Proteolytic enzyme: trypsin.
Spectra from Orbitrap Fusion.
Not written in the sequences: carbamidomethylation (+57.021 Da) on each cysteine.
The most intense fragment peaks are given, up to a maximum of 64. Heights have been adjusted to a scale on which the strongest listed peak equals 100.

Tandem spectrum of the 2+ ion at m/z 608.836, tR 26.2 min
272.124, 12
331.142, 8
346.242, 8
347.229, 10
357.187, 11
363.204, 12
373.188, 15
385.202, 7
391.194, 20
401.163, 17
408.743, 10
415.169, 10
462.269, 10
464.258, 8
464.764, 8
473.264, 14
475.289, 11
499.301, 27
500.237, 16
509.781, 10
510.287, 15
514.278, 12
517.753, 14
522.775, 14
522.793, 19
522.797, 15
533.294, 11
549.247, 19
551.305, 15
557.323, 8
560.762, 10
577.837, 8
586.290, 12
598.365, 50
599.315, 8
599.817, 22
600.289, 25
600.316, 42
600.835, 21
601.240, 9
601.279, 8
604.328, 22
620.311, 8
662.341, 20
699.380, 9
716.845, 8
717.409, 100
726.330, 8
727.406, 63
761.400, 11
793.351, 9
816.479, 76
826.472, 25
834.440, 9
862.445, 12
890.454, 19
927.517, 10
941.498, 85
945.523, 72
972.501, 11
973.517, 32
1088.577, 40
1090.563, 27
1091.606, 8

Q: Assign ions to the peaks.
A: 499.301 [y4], 598.365 [y5 +V], 727.406 [y6 +E], 826.472 [y7 +V], 941.498 [y8 +D], 1088.577 [y9 +F], 391.194 [b3 +KFD], 473.264 [b8++], 373.188 [b3-H2O], 464.258 [b8-H2O++], 363.204 [a3], 600.316 [precursor-NH3++], 464.764 [b8-H2O++ isotope]

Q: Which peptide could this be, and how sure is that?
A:
  KFDVEVINPR	0.99

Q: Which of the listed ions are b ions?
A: b3 and b8.

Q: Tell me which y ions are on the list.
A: y4, y5, y6, y7, y8 and y9.

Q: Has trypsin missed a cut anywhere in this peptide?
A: 1, located after K1.